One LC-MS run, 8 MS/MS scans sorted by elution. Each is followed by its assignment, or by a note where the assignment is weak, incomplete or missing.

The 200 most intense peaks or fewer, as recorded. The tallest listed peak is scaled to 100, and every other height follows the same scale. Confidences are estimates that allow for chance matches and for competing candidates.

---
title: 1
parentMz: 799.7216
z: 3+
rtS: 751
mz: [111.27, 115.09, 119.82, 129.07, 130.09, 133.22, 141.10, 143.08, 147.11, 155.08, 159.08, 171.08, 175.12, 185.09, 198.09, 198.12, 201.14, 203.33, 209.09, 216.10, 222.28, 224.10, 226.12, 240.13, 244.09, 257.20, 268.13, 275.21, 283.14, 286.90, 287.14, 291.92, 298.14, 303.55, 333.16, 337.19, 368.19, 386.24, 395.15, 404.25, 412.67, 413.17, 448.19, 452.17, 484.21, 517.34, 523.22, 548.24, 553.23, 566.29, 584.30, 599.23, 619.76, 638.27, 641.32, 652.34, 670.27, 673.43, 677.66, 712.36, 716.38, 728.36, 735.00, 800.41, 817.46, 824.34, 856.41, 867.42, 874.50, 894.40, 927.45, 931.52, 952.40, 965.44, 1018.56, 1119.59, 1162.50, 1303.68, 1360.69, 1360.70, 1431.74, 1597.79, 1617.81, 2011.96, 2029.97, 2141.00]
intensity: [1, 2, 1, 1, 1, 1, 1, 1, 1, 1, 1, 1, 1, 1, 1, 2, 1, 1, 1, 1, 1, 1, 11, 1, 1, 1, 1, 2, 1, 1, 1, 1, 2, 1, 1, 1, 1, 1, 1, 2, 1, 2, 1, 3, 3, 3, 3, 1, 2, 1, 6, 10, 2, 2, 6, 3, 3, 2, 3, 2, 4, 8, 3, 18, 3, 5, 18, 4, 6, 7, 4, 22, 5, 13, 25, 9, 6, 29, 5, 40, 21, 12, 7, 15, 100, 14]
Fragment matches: 147.11 y1 +K, 275.21 y2 +K, 404.25 y3 +E, 517.34 y4 +I, 673.43 y6 +GV, 817.46 y8 +GS, 874.50 y9 +G, 931.52 y10 +G, 1018.56 y11 +S, 1119.59 y12 +T, 1303.68 y14 +PS, 652.34 y14++, 1360.70 y15 +G, 1431.74 y16 +A, 716.38 y16++, 1617.81 y18 +AD, 2029.97 y22, 143.08 b2 +AA, 240.13 b3 +P, 368.19 b4 +Q, 130.09 y1-NH3, 257.20 y2-H2O, 386.24 y3-H2O, 2011.96 y22-H2O, 2141.00 y23-NH3, 115.09 a2, 129.07 int(AG), 155.08 int(GP), 185.09 int(PS), 198.12 int(PQ-CO), 226.12 int(PQ), 244.09 int(DAG), 298.14 int(PAE), 413.17 int(PAED), 599.23 int(PAEDAD), 638.27 int(PQPAED)
Suggested sequence: AAPQPAEDADAGPSTSGGGSGVIEKK
Assignment confidence: secure, 99%

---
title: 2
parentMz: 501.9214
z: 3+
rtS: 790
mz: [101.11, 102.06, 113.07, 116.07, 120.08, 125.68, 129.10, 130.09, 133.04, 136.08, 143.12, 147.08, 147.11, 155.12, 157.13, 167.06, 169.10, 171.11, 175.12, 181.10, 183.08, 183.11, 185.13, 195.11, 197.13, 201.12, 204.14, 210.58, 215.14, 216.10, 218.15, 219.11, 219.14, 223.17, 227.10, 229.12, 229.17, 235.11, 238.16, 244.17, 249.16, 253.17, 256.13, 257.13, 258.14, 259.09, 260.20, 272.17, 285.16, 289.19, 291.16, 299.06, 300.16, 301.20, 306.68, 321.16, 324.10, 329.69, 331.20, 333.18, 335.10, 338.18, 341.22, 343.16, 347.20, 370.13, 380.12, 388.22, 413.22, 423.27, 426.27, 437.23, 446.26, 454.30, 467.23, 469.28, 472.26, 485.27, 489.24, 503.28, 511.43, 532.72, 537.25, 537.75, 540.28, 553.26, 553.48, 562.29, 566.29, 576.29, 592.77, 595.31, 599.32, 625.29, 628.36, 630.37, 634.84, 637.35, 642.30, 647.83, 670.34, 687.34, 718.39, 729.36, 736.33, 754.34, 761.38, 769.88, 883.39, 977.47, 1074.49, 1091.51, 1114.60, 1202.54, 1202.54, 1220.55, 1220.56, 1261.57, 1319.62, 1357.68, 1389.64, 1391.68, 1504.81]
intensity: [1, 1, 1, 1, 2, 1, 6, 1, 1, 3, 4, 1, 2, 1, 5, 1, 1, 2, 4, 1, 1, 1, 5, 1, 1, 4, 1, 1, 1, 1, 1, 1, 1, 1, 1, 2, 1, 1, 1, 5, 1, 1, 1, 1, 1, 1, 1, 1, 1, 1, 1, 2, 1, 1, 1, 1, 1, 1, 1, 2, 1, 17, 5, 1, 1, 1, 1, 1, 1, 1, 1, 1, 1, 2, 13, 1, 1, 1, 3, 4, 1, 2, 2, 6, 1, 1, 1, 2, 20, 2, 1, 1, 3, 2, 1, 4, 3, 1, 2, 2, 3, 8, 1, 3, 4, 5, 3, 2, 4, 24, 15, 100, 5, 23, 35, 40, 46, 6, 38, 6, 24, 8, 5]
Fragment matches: 175.12 y1 +R, 338.18 y2 +Y, 467.23 y3 +E, 566.29 y4 +V, 977.47 y8, 489.24 y8++, 1091.51 y9 +N, 1220.55 y10 +E, 1319.62 y11 +V, 185.13 b2 +IA, 321.16 y2-NH3, 1074.49 y9-NH3, 537.25 y9-H2O++, 537.75 y9-NH3++, 1202.54 y10-H2O, 157.13 a2, 143.12 int(AV-CO), 171.11 int(AV), 201.12 int(VE-CO), 229.12 int(VE), 258.14 int(EK), 300.16 int(AVE), 343.16 int(VEN), 101.11 immonium K, 102.06 immonium E, 136.08 immonium Y
Suggested sequence: IAVEND(-18.01)GEKVEYR
Assignment confidence: uncertain, 50%
Other candidates: IAVENDGE(-18.01)KVEYR (outside chance, 35%)

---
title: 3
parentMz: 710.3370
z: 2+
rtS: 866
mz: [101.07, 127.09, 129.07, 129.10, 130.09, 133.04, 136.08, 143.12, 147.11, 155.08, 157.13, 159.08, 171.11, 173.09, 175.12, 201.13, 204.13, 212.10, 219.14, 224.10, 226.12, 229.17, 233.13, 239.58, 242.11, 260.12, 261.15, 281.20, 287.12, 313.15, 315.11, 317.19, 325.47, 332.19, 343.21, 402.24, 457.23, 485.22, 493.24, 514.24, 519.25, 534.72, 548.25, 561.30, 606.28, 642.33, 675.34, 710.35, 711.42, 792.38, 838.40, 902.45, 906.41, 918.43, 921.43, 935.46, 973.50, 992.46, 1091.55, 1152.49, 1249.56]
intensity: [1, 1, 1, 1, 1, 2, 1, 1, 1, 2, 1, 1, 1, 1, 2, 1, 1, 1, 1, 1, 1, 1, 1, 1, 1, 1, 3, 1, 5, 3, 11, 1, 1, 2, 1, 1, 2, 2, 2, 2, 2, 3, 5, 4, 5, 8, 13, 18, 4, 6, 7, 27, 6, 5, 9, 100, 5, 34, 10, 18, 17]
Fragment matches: 147.11 y1 +K, 204.13 y2 +G, 332.19 y4 +AG, 561.30 y6 +TQ, 675.34 y7 +N, 838.40 y8 +Y, 935.46 y9 +P, 548.25 y10++ +C(+57.02), 1152.49 y11 +G, 1249.56 y12 +P, 171.11 b2 +GL, 485.22 b5 +PGC(+57.02), 129.10 y1-H2O, 130.09 y1-NH3, 918.43 y9-NH3, 143.12 a2, 457.23 a5, 127.09 int(PG-CO), 129.07 int(AG), 155.08 int(PG), 315.11 int(PGC(+57.02)), 101.07 immonium Q, 133.04 immonium C(cam), 136.08 immonium Y
Suggested sequence: GLPGC(+57.02)PYNTQAGGK
Assignment confidence: secure, 99%

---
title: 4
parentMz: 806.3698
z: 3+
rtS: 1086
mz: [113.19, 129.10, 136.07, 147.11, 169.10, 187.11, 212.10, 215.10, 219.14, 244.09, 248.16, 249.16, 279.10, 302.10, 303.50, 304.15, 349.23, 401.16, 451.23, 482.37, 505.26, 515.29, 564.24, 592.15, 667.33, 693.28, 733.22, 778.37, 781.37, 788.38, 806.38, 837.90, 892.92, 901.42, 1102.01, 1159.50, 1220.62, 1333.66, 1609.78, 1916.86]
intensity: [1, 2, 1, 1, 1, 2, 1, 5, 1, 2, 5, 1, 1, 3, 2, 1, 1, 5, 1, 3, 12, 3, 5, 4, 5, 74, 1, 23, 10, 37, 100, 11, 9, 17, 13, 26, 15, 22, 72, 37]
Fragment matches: 147.11 y1 +K, 248.16 y2 +T, 505.26 y5 +GAE, 788.38 y8 +PAD, 837.90 y15++, 1102.01 y20++, 1159.50 y21++ +D, 215.10 b2 +VD, 401.16 b4 +EG, 129.10 y1-H2O, 892.92 y16-H2O++, 187.11 a2, 244.09 int(ADG), 302.10 int(DEG)
Suggested sequence: VDEGVDQLEERTEQ(+0.98)PADGAETK
Assignment confidence: favoured, 75%

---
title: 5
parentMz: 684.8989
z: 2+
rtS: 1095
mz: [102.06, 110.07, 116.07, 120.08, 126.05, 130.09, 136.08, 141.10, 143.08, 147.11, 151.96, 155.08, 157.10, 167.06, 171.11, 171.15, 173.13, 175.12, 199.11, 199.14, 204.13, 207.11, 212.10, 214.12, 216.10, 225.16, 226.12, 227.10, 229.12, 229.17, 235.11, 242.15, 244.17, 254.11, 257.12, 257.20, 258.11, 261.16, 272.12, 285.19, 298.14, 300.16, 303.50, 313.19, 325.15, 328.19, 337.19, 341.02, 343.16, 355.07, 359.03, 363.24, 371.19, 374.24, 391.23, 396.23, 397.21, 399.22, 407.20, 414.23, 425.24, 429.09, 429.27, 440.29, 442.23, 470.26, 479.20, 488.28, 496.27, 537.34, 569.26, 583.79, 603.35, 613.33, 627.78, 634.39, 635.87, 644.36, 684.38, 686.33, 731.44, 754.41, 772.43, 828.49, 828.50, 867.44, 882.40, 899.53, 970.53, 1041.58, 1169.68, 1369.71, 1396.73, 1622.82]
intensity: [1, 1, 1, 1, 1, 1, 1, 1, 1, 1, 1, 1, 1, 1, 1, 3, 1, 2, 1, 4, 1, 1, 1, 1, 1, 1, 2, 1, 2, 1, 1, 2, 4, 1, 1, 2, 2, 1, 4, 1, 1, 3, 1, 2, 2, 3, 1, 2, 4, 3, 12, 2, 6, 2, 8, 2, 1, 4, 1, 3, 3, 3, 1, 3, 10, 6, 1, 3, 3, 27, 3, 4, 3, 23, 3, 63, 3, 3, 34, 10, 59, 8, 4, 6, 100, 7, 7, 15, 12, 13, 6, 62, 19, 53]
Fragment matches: 147.11 y1 +K, 244.17 y2 +P, 440.29 y4 +PV, 537.34 y5 +P, 634.39 y6 +P, 731.44 y7 +P, 828.50 y8 +P, 899.53 y9 +A, 199.14 b2 +VV, 328.19 b3 +E, 399.22 b4 +A, 470.26 b5 +A, 130.09 y1-NH3, 171.15 a2, 143.08 int(AA), 214.12 int(AAA), 229.12 int(VE), 254.11 int(EAA-H2O), 272.12 int(EAA), 300.16 int(VEA), 337.19 int(AAPP), 343.16 int(EAAA), 371.19 int(VEAA), 391.23 int(PPPV), 102.06 immonium E
Suggested sequence: VVEAAAPPPPPVPK
Assignment confidence: secure, 99%

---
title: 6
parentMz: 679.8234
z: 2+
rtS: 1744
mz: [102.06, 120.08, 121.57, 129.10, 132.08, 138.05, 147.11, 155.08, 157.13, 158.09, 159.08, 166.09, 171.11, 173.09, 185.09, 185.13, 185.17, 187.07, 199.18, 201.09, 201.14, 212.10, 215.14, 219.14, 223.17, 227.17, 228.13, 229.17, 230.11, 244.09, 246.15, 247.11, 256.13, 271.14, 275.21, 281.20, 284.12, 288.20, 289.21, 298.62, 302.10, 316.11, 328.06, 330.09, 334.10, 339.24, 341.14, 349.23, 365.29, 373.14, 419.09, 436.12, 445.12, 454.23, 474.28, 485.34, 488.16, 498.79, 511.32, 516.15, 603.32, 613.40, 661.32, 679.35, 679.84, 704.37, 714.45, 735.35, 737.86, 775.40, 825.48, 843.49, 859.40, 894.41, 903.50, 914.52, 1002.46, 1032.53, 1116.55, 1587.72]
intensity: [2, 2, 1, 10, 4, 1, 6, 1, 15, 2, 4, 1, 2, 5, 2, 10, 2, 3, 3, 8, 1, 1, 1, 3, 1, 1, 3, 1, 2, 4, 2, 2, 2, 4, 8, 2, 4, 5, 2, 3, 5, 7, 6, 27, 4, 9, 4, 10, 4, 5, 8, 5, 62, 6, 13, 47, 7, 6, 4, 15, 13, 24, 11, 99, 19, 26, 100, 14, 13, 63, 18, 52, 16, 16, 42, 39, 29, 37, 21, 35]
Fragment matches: 147.11 y1 +K, 275.21 y2 +K, 485.34 y4 +PI, 613.40 y6 +GA, 714.45 y7 +T, 843.49 y8 +E, 914.52 y9 +A, 330.09 b2 +C(+39.99)W, 445.12 b3 +D, 516.15 b4 +A, 129.10 y1-H2O, 825.48 y8-H2O, 302.10 a2, 488.16 a4, 173.09 int(AE-CO), 187.07 int(DA), 201.09 int(AE), 212.10 int(TGA-H2O), 230.11 int(TGA), 316.11 int(DAE), 339.24 int(PIK), 102.06 immonium E
Suggested sequence: C(+39.99)WDAETGAPIKK
Assignment confidence: favoured, 75%

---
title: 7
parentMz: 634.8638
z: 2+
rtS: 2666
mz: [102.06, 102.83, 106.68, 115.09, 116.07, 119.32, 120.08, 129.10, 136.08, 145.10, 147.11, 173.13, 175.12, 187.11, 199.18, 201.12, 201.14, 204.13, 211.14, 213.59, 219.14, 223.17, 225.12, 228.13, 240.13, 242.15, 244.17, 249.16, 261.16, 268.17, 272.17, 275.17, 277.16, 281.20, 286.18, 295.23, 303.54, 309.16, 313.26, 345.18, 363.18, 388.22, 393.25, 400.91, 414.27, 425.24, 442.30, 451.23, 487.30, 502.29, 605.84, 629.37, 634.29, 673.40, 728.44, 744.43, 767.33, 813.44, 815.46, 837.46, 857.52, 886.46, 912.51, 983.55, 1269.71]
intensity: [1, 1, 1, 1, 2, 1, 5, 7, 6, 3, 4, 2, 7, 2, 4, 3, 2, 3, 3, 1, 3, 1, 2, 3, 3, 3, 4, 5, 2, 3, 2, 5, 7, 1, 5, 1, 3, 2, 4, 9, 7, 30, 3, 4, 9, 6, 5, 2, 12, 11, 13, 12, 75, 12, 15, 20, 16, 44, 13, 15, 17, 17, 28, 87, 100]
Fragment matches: 147.11 y1 +K, 275.17 y2 +Q, 502.29 y4 +LN, 813.44 y7 +D(-18.01)TI, 912.51 y8 +V, 983.55 y9 +A, 286.18 b3 +TAI, 129.10 y1-H2O, 268.17 b3-H2O, 145.10 a2
Suggested sequence: TAIAVD(-18.01)TILNQK
Assignment confidence: favoured, 70%
Other candidates: TAIAVDT(-18.01)ILNQK (outside chance, 15%)

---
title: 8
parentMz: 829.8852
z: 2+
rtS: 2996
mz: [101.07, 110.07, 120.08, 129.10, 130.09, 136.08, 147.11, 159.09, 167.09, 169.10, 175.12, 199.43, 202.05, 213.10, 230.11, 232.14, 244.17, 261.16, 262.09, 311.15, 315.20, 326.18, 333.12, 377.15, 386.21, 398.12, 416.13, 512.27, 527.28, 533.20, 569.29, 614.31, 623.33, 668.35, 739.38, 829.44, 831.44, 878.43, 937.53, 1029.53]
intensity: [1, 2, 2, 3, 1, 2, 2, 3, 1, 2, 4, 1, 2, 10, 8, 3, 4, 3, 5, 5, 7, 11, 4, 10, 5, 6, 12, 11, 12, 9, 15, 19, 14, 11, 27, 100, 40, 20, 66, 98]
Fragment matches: 213.10 y2 +GH, 326.18 y3 +L, 512.27 y4 +W, 569.29 y5 +G, 668.35 y6 +V, 739.38 y7 +A, 230.11 b3 +TGA, 377.15 b4 +M(+15.99), 333.12 int(AM(+15.99)N), 110.07 immonium H, 159.09 immonium W
Suggested sequence: TGAM(+15.99)NSGDGIAVGWLGH
Assignment confidence: secure, 99%

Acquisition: Sample from Chlamydomonas reinhardtii. Cleavage enzyme: trypsin. Recorded on Q Exactive HF.